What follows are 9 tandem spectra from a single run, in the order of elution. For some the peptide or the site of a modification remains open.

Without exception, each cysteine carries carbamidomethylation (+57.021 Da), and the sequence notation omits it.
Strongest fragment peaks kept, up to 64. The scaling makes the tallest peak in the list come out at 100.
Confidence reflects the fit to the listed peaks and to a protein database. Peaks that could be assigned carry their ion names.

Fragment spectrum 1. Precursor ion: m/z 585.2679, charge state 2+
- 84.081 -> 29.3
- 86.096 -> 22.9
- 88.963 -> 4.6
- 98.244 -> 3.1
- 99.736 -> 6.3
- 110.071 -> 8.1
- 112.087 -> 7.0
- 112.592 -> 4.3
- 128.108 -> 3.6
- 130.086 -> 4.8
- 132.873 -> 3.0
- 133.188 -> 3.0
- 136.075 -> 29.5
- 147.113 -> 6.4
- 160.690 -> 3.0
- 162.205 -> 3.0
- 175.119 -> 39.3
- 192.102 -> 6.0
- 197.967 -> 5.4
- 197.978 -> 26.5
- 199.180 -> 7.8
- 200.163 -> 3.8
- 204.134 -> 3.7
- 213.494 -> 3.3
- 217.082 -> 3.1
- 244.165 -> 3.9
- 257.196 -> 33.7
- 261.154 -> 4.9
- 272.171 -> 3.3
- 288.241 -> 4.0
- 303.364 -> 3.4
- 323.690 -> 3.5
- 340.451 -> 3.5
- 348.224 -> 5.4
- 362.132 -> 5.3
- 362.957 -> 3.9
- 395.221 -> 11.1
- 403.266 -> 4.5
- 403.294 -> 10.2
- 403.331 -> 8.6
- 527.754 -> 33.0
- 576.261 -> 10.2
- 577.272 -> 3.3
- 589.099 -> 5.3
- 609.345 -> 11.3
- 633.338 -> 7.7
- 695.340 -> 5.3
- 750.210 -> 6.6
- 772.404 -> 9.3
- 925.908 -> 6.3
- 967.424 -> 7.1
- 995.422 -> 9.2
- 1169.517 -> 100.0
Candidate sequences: unassigned

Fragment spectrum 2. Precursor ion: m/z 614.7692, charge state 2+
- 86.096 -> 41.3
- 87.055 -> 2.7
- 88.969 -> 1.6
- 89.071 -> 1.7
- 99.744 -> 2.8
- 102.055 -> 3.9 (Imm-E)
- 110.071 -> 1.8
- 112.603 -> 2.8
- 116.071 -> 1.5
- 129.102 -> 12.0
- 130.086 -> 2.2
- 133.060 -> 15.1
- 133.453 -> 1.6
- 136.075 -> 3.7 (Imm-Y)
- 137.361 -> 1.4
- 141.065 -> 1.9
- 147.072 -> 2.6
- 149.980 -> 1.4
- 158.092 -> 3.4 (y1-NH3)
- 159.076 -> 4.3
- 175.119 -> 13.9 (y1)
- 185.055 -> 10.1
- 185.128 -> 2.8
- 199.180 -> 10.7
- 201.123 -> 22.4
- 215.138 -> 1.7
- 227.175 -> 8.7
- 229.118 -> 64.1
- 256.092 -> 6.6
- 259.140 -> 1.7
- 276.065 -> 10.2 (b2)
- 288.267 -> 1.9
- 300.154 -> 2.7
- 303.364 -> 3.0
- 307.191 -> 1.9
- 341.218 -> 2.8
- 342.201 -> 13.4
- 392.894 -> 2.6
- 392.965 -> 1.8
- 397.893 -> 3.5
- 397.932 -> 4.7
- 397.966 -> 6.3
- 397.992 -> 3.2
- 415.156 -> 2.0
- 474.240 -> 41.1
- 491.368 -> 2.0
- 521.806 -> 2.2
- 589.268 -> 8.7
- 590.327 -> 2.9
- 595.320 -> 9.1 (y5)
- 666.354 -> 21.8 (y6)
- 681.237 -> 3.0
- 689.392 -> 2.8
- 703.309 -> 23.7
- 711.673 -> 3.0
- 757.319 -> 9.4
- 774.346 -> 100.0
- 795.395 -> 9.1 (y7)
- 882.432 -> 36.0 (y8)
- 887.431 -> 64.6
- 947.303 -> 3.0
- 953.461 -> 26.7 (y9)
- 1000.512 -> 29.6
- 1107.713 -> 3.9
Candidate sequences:
- DCASEAGTYVR: 0.75
Probably co-isolated: VEIIANDQGNR [z=2] - b2 229.118, b3 342.201, y4 474.240, y5 589.268, y6 703.309, y7 774.346, y8 887.431, y9 1000.512

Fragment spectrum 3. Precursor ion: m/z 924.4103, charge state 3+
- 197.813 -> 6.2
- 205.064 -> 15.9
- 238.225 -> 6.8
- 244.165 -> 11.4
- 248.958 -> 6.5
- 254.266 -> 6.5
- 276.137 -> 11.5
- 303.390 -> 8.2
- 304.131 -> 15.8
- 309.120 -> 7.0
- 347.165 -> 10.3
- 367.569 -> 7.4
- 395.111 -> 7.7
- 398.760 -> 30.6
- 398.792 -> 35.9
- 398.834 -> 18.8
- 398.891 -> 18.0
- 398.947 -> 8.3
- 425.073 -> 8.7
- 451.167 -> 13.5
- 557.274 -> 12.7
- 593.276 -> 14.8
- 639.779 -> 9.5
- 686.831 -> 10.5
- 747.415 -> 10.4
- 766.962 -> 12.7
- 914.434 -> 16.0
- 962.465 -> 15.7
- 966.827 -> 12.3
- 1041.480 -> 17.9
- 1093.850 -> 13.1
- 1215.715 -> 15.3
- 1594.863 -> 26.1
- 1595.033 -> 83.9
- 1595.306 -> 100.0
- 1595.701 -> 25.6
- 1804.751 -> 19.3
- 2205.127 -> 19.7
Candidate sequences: no reliable match

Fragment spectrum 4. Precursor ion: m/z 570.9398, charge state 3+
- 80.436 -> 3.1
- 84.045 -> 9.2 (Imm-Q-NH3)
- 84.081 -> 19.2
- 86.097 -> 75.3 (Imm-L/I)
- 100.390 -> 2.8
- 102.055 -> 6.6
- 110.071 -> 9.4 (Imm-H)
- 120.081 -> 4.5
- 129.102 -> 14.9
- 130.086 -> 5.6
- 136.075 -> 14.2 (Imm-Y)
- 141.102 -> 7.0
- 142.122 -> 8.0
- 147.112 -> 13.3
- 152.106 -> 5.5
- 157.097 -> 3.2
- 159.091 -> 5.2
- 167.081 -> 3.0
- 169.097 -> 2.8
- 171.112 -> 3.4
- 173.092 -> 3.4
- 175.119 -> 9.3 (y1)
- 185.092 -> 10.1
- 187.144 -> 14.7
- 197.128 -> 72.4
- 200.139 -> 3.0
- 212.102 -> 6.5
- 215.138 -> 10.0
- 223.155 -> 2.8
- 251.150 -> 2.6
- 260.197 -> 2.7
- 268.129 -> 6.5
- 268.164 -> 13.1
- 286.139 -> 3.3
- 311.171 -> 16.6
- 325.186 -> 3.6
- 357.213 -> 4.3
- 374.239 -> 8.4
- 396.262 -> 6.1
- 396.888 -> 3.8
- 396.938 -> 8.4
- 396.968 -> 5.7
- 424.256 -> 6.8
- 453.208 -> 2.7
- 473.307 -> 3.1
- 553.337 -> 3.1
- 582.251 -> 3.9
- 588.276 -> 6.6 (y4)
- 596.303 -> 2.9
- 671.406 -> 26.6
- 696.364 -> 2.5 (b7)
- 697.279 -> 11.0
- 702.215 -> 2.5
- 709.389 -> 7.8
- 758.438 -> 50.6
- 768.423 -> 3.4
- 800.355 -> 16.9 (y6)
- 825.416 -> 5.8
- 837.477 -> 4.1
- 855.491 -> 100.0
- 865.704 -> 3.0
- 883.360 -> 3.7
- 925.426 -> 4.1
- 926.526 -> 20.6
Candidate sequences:
- GTHSSLLSQPDSYYR: 0.35
Probably co-isolated: LTAPSTPVNIK [z=2] - y1 147.112, b2 215.138, y2 260.197, y3 374.239, y4 473.307, y6 671.406, y7 758.438, y8 855.491, y9 926.526

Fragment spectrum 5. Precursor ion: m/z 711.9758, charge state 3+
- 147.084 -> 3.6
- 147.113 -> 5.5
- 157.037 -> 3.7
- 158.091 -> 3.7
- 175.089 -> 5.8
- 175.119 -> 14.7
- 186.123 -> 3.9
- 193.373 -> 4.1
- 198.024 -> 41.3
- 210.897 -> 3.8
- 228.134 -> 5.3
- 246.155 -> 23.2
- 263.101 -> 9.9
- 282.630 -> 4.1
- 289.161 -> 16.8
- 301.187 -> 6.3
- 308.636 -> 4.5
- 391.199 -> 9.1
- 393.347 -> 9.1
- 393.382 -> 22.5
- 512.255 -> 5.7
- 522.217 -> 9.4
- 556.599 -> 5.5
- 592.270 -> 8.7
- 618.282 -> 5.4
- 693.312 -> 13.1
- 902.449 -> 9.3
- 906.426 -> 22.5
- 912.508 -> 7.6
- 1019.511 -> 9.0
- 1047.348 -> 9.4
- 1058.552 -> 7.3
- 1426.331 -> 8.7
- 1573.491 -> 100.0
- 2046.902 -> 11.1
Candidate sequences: unknown

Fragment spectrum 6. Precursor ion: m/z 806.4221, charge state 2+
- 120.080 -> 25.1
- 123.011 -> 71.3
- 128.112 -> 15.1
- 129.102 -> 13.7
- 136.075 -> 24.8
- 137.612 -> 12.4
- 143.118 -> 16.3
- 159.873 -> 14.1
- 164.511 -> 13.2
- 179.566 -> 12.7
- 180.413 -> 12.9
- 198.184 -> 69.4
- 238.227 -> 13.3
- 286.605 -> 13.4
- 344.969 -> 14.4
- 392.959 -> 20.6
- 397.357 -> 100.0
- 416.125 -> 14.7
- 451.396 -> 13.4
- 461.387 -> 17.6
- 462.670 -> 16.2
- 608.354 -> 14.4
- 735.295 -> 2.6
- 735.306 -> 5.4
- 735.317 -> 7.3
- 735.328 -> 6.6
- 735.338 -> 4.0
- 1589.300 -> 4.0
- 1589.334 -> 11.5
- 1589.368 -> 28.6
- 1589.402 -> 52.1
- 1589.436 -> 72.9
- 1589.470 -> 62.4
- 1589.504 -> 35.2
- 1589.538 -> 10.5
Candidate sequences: not identified

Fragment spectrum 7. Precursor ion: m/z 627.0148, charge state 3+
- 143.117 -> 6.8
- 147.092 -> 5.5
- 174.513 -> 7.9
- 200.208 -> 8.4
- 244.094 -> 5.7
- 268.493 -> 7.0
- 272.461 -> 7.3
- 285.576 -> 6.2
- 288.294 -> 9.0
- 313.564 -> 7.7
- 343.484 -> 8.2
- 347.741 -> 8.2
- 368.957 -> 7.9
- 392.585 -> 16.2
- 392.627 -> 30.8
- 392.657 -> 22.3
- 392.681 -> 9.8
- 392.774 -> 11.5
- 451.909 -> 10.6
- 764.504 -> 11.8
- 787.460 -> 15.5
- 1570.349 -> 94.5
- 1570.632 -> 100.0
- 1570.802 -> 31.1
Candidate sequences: no reliable match

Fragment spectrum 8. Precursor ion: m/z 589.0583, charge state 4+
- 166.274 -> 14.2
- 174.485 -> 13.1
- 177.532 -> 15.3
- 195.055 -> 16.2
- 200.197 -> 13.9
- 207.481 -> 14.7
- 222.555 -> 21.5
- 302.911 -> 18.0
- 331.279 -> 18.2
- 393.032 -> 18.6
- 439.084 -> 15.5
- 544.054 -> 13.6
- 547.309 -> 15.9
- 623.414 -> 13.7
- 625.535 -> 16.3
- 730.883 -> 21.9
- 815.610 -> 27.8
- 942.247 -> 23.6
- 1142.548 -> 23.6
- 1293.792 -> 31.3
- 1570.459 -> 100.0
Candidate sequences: unassigned

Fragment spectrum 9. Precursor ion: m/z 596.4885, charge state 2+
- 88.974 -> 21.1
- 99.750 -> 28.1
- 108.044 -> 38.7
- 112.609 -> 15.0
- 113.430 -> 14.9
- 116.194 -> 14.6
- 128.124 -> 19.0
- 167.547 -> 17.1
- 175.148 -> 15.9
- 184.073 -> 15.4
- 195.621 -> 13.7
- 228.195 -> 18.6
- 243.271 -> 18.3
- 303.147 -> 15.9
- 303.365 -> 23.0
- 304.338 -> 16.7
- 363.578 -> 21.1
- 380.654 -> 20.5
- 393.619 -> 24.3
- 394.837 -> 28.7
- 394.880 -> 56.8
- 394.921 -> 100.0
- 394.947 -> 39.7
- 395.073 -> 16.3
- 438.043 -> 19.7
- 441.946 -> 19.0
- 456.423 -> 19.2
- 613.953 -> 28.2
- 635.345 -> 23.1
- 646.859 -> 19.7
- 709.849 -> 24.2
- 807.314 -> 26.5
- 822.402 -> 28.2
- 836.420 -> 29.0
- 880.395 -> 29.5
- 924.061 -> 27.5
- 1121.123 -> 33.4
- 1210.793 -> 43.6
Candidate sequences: unknown

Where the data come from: Species sampled: Schistosoma mansoni. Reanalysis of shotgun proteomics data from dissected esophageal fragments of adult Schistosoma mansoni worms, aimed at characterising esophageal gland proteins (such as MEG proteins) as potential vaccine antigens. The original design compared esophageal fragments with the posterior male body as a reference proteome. Conditions of this sample: material: esophageal fragment of adult worm; time: adult, 45 days after mouse infection. The protein sample was treated with trypsin for digestion. Spectra were acquired on Q Exactive HF.